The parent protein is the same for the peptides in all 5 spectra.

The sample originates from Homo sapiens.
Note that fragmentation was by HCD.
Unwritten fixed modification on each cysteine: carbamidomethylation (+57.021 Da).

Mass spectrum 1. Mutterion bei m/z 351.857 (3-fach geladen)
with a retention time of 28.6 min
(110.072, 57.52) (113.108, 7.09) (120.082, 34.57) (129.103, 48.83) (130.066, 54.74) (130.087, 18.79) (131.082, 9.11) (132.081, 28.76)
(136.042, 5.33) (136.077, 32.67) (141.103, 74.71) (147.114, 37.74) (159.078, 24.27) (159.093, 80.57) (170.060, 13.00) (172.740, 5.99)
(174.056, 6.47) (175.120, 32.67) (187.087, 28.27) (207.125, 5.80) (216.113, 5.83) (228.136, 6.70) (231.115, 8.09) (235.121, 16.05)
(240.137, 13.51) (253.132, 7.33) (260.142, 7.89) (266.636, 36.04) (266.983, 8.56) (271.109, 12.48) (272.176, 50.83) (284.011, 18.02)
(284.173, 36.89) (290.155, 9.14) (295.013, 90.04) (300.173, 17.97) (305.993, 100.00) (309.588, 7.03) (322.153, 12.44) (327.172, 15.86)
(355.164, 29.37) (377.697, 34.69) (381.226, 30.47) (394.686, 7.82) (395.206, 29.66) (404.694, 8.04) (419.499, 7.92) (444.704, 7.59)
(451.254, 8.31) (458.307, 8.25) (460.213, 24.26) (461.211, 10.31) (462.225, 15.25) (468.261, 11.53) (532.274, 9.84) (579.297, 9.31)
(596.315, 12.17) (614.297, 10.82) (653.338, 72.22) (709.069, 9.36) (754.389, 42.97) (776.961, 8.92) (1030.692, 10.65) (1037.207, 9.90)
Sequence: LWTGQSPHK
Match probability: 99%
Fragment ions:
mz,ion
110.072,immonium H
129.103,y1-H2O
130.087,y1-NH3
147.114,y1
159.093,immonium W
272.176,a2
284.173,y2
300.173,b2
322.153,int. SPH
327.172,y6^2+
377.697,y7^2+
381.226,y3
462.225,y8-NH3^2+
468.261,y4
579.297,y5-NH3
596.315,y5
653.338,y6
754.389,y7

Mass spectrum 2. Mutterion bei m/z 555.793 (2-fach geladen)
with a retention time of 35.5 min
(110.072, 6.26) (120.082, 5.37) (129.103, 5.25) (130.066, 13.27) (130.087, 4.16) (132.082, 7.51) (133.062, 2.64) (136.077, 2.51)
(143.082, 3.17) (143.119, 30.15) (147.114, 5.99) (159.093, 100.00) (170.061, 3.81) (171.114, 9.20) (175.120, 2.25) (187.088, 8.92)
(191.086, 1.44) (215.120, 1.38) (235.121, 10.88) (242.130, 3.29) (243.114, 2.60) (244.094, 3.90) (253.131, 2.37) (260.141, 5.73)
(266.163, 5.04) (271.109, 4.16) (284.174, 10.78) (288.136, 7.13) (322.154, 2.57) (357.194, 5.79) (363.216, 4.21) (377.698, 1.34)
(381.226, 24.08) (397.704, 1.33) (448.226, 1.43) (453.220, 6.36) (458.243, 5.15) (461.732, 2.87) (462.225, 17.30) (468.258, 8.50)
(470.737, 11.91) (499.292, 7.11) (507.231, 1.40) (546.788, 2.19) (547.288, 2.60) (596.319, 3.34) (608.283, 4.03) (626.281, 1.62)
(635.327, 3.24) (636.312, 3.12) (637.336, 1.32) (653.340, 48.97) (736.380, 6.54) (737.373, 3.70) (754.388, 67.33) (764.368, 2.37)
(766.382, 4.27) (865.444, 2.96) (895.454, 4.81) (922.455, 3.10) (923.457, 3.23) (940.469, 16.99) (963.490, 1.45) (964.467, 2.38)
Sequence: GLWTGQSPHK
Match probability: 99%
Fragment ions:
mz,ion
110.072,immonium H
129.103,y1-H2O
130.087,y1-NH3
143.119,a2
147.114,y1
159.093,immonium W
171.114,b2
235.121,int. PH
260.141,int. WT-CO
266.163,y2-H2O
284.174,y2
288.136,int. WT
322.154,int. SPH
357.194,b3
363.216,y3-H2O
377.698,y7^2+
381.226,y3
458.243,b4
461.732,y8-H2O^2+
462.225,y8-NH3^2+
468.258,y4
470.737,y8^2+
546.788,precursor-H2O^2+
547.288,precursor-H2O^2+ isotope
596.319,y5
635.327,y6-H2O
636.312,y6-NH3
653.340,y6
736.380,y7-H2O
754.388,y7
922.455,y8-H2O
923.457,y8-H2O isotope
940.469,y8
964.467,b9

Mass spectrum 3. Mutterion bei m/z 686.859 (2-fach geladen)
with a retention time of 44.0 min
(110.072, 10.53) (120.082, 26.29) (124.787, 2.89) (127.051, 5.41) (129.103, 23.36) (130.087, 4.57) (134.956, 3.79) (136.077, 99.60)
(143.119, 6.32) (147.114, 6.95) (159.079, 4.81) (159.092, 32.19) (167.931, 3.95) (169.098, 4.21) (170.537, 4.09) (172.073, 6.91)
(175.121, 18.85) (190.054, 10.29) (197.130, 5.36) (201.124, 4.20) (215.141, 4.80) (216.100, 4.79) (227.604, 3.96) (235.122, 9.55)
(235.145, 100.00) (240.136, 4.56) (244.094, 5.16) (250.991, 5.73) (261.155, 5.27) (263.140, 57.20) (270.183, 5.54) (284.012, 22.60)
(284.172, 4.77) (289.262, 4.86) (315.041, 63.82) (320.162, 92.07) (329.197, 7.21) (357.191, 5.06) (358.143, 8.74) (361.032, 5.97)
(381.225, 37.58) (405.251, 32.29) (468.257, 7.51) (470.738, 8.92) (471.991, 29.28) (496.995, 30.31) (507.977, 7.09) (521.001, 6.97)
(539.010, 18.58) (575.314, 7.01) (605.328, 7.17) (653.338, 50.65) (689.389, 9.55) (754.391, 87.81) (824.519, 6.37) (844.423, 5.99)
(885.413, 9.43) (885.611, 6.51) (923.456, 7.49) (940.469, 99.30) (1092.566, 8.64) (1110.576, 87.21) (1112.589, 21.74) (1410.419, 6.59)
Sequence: YVGLWTGQSPHK
Match probability: 99%
Fragment ions:
mz,ion
110.072,immonium H
129.103,y1-H2O
130.087,y1-NH3
136.077,immonium Y
147.114,y1
159.079,int. TG
159.092,immonium W
216.100,int. QS
235.122,int. PH
235.145,a2
263.140,b2
270.183,int. VGL
284.172,y2
320.162,b3
357.191,int. GLW
381.225,y3
468.257,y4
470.738,y8^2+
605.328,y11^2+
653.338,y6
754.391,y7
940.469,y8
1092.566,y10-H2O
1110.576,y10

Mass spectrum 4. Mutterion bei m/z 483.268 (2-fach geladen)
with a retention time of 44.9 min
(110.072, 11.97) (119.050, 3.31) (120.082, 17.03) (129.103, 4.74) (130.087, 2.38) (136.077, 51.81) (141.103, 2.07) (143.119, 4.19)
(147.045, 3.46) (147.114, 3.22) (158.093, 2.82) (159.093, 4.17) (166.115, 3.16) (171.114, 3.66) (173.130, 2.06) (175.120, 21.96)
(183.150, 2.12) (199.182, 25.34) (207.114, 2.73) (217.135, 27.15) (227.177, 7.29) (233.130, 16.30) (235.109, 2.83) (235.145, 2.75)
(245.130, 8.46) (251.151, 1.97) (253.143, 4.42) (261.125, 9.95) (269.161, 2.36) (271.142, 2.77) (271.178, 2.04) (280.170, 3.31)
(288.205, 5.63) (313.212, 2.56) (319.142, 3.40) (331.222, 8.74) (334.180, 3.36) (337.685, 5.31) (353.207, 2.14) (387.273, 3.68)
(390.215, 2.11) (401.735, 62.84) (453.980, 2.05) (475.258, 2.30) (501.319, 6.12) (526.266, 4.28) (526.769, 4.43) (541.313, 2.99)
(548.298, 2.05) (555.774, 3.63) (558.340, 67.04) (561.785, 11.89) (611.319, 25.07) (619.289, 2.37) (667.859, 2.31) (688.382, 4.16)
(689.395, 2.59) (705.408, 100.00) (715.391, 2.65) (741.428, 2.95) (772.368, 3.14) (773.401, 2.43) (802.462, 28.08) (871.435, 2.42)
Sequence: YPFGNVLR
Match probability: 99%
Fragment ions:
mz,ion
120.082,immonium F
136.077,immonium Y
158.093,y1-NH3
175.120,y1
217.135,int. PF-CO
233.130,a2
245.130,int. PF
261.125,b2
271.142,int. GNV
271.178,y2-NH3
288.205,y2
319.142,int. FGN
353.207,y6^2+
387.273,y3
401.735,y7^2+
501.319,y4
541.313,y5-NH3
558.340,y5
688.382,y6-NH3
705.408,y6
773.401,b7-H2O
802.462,y7

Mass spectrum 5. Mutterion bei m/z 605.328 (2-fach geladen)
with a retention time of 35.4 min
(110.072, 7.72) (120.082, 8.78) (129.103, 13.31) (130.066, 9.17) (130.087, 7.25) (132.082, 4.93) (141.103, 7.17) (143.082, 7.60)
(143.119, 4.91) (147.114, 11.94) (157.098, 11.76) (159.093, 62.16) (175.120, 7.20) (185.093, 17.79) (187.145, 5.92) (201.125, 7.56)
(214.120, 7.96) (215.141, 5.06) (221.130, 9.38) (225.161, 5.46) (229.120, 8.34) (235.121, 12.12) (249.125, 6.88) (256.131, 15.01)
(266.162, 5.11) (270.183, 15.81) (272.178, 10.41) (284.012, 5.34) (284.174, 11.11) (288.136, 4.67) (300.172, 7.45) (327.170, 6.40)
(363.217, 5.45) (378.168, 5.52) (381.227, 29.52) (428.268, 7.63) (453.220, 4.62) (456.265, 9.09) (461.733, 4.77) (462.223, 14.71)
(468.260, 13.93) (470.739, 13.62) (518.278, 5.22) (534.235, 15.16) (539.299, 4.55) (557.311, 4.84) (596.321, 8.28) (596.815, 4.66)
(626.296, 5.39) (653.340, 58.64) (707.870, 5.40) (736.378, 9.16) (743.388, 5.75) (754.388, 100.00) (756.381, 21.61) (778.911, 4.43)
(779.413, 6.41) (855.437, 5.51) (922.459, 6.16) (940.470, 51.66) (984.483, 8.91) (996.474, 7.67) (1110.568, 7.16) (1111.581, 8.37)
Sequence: VGLWTGQSPHK
Match probability: 99%
Fragment ions:
mz,ion
110.072,immonium H
129.103,a2
130.087,y1-NH3
147.114,y1
157.098,b2
159.093,immonium W
185.093,int. SP
235.121,int. PH
266.162,y2-H2O
270.183,b3
272.178,int. LW-CO
284.174,y2
288.136,int. WT
300.172,int. LW
327.170,y6^2+
363.217,y3-H2O
381.227,y3
428.268,a4
456.265,b4
461.733,y8-H2O^2+
462.223,y8-NH3^2+
468.260,y4
470.739,y8^2+
518.278,y9-H2O^2+
539.299,b5-H2O
557.311,b5
596.321,y5
596.815,precursor-NH3^2+
653.340,y6
736.378,y7-H2O
754.388,y7
922.459,y8-H2O
940.470,y8
1110.568,y10
1111.581,y10 isotope

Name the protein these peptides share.
N-acylethanolamine-hydrolyzing acid amidase (NAAA, Q02083).

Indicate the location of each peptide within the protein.
YPFGNVLR (146-153), YVGLWTGQSPHK (177-188), VGLWTGQSPHK (178-188), GLWTGQSPHK (179-188), LWTGQSPHK (180-188).

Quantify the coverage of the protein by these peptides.
20 of 359 residues; coverage 6%.